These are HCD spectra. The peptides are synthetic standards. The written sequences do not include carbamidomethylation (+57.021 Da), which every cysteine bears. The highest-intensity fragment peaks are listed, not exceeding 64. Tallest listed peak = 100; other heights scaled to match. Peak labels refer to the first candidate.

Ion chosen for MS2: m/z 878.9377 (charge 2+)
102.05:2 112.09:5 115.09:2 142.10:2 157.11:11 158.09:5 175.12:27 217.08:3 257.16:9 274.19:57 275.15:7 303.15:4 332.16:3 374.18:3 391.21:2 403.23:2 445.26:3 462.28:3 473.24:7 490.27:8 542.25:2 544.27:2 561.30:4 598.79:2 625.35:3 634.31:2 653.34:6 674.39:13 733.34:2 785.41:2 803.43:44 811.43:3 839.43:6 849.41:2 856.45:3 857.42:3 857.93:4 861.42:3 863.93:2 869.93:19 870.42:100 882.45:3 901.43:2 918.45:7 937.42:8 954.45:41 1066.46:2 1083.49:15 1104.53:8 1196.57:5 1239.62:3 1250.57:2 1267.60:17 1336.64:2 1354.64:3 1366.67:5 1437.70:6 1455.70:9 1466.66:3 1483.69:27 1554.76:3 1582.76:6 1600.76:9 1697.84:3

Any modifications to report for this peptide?
No, none.

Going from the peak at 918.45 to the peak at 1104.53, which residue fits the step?
A residue mass of 186.08, that of tryptophan (W), matches the observed gap of 186.08.

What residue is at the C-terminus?
Arginine, i.e. R.

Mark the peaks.
175.12 -> y1; 274.19 -> y2; 403.23 -> y3; 561.30 -> y5; 674.39 -> y6; 803.43 -> y7; 918.45 -> y8; 1104.53 -> y9; 1366.67 -> y11; 1437.70 -> y12; 1600.76 -> y13; 391.21 -> b3; 490.27 -> b4; 653.34 -> b5; 839.43 -> b6; 954.45 -> b7; 1083.49 -> b8; 542.25 -> b8++; 1196.57 -> b9; 598.79 -> b9++; 1267.60 -> b10; 634.31 -> b10++; 1354.64 -> b11; 1483.69 -> b12; 1582.76 -> b13; 157.11 -> y1-H2O; 158.09 -> y1-NH3; 257.16 -> y2-NH3; 544.27 -> y5-NH3; 785.41 -> y7-H2O; 901.43 -> y8-NH3; 303.15 -> b2-NH3; 374.18 -> b3-NH3; 937.42 -> b7-NH3; 1066.46 -> b8-NH3; 1250.57 -> b10-NH3; 1336.64 -> b11-H2O; 1466.66 -> b12-NH3; 733.34 -> b12-H2O++; 462.28 -> a4; 625.35 -> a5; 811.43 -> a6; 1239.62 -> a10; 1455.70 -> a12; 1554.76 -> a13; 869.93 -> prec-H2O++; 870.42 -> prec-NH3++; 217.08 -> internal SE; 102.05 -> imm E; 112.09 -> imm R-NH3

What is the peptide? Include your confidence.
RYAVYWDELASEVR, probability 0.99

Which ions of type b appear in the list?
b3, b4, b5, b6, b7, b8, b9, b10, b11, b12 and b13.

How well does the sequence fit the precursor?
The computed m/z is 878.9363; the error is therefore +1.6 ppm.

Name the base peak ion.
The peak at m/z 870.42 is assigned to prec-NH3++, which represents the whole peptide after loss of ammonia.